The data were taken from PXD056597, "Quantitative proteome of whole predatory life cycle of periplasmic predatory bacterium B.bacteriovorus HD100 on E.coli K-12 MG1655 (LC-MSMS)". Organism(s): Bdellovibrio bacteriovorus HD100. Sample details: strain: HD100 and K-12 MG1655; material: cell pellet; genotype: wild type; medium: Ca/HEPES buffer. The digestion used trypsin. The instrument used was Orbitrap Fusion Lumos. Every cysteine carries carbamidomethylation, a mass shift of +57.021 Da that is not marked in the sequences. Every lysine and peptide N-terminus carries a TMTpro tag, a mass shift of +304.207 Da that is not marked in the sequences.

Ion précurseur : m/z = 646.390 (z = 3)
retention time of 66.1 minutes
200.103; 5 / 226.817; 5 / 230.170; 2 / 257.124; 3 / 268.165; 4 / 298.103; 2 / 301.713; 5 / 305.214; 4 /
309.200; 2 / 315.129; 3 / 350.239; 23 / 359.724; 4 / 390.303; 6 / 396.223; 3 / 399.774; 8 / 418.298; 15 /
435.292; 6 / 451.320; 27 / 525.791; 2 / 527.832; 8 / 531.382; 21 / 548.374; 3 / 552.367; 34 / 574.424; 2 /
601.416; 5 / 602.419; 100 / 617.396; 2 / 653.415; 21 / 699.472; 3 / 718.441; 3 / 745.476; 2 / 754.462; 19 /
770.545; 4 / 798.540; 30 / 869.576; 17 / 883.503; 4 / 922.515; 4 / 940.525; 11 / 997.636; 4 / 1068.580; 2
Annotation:
mz,ion
451.32,y1 +K
552.37,y2 +T
653.42,y3 +T
754.46,y4 +T
883.50,y5 +E
940.53,y6 +G
1068.58,y7 +Q
418.30,b1 +I
531.38,b2 +L
602.42,b3 +A
699.47,b4 +P
798.54,b5 +V
869.58,b6 +A
997.64,b7 +Q
922.52,y6-H2O
525.79,y7-H2O++
390.30,a1
574.42,a3
770.55,a5
200.10,internal AQ
257.12,internal AQG
268.17,internal APV
315.13,internal QGE
396.22,internal PVAQ
305.21,tag ion
Matches: {"ILAPVAQGETTTK": 0.99}
PTMs: only the fixed ones | Calculated monoisotopic mass: 1936.1490 Da | Matched intensity: 82% | Bonds covered: 12 of 12 | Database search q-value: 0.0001 | Source protein: DNA gyrase subunit B (gyrB, Q6MRR8) | Measured neutral mass: 1936.148 Da | Order not fixed by the main ion series: none